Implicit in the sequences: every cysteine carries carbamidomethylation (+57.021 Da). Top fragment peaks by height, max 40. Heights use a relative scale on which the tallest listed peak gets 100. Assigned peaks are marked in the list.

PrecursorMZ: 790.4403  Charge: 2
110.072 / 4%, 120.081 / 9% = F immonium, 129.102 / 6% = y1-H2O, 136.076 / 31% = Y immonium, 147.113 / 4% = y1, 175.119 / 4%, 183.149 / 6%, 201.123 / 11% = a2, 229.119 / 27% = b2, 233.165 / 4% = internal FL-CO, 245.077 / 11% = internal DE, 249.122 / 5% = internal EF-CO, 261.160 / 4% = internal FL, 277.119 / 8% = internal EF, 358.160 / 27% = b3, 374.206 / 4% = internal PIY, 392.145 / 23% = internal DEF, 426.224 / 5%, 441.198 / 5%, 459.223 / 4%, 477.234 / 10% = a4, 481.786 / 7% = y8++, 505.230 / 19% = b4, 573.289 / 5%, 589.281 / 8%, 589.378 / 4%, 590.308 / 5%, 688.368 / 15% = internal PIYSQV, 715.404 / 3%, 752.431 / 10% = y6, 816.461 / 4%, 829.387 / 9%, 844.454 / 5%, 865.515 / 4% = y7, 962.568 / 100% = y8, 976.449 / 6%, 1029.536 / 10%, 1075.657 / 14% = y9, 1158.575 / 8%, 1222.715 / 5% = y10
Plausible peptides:
- LDEFLPIYSQVKK (0.99)
Modified residues: none; Chemical formula: C75H118N16O21; Calculated monoisotopic mass: 1578.8657 Da; Explained intensity: 79%; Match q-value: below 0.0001; Measured neutral mass: 1578.866 Da

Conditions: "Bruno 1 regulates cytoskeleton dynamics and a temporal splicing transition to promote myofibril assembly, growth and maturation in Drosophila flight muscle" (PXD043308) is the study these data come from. organism=Drosophila melanogaster. Conditions of this sample: material: flight muscle. Proteins were cut into peptides with trypsin. Spectra were recorded on Q Exactive HF using HCD fragmentation.